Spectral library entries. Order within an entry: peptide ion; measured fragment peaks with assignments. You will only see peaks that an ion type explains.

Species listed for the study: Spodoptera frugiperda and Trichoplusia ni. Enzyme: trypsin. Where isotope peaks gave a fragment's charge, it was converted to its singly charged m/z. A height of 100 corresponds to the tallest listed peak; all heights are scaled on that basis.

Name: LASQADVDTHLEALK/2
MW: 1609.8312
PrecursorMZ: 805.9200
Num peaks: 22
110.072 45 imm(H)
129.102 62 y1-H2O
130.086 41 y1-NH3
147.113 89 y1
157.134 79 a2
185.129 100 b2
216.098 96 int. SQ
260.197 28 y2
287.135 36 int. ASQ
331.234 26 y3
358.173 19 int. ASQA
402.161 18 int. SQAD
460.278 29 y4
573.360 24 y5
661.839 24 y12-NH3++
710.420 25 y6
811.474 45 y7
926.495 63 y8
1025.557 29 y9
1140.593 66 y10
1211.629 93 y11
1426.726 31 y13
Est. probability: 99%

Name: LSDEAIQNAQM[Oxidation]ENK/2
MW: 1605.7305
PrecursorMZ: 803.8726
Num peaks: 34
129.102 32 y1-H2O
147.113 21 y1
173.128 26 a2
201.087 37 int. EA
201.123 26 b2
203.066 45 int. SD
245.077 54 int. DE
261.156 37 y2
298.140 34 b3-H2O
316.114 86 int. DEA
316.151 37 b3
332.109 45 int. SDE
372.187 19 y3-H2O
390.200 20 y3
403.146 100 int. SDEA
445.193 19 b4
473.236 24 y4-CH4SO
488.235 24 a5
498.215 23 b5-H2O
516.230 53 b5
537.234 40 y4
648.268 18 y5-NH3
665.293 24 y5
672.332 25 y6-CH4SO
736.329 27 y6
786.374 45 y7-CH4SO
850.370 61 y7
914.431 40 y8-CH4SO
961.404 58 y8-NH3
978.430 48 y8
1027.516 39 y9-CH4SO
1091.515 37 y9
1098.553 21 y10-CH4SO
1162.554 19 y10
Est. probability: 99%

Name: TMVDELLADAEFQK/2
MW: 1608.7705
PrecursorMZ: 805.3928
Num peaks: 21
120.081 49 imm(F)
129.102 33 y1-H2O
130.086 11 y1-NH3
147.113 29 y1
205.100 100 a2
215.103 13 int. VD
233.095 83 b2
245.076 16 int. DE
258.144 16 y2-NH3
276.134 16 int. FQ
344.145 16 int. VDE
358.161 22 int. DEL
422.241 36 y3
551.280 12 y4
622.317 28 y5
737.348 24 y6
808.384 47 y7
921.468 38 y8
1034.552 11 y9
1278.613 19 y11
1377.685 13 y12
Est. probability: 99%

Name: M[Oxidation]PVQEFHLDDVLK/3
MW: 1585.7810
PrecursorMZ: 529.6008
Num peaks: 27
110.072 58 imm(H)
120.081 22 imm(F)
129.102 47 y1-H2O
130.086 57 y1-NH3
147.113 66 y1
181.097 15 b2-CH4SO
245.096 7 b2
260.197 25 y2
280.165 8 b3-CH4SO
285.135 11 int. FH
359.265 12 y3
481.203 8 int. HLDD
537.267 16 b5-CH4SO
589.319 13 y5
684.333 23 b6-CH4SO
702.403 25 y6
821.393 32 b7-CH4SO
839.465 25 y7
934.478 8 b8-CH4SO
986.533 15 y8
1115.572 8 y9
1164.531 100 b10-CH4SO
1210.513 9 b10-H2O
1226.607 39 y10-NH3
1228.521 11 b10
1263.598 11 b11-CH4SO
1439.752 7 y12
Est. probability: 99%

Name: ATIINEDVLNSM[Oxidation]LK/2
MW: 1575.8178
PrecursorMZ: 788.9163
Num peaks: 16
129.102 18 y1-H2O
147.113 16 y1
155.081 19 b2-H2O
268.166 100 b3-H2O
286.176 17 b3
494.267 16 y4
544.309 12 y5-CH4SO
608.309 18 y5
657.396 14 y6-CH4SO
721.393 19 y6
871.492 13 y8-CH4SO
935.487 16 y8
1000.533 12 y9-CH4SO
1114.576 29 y10-CH4SO
1178.574 19 y10
1227.657 12 y11-CH4SO
Est. probability: 99%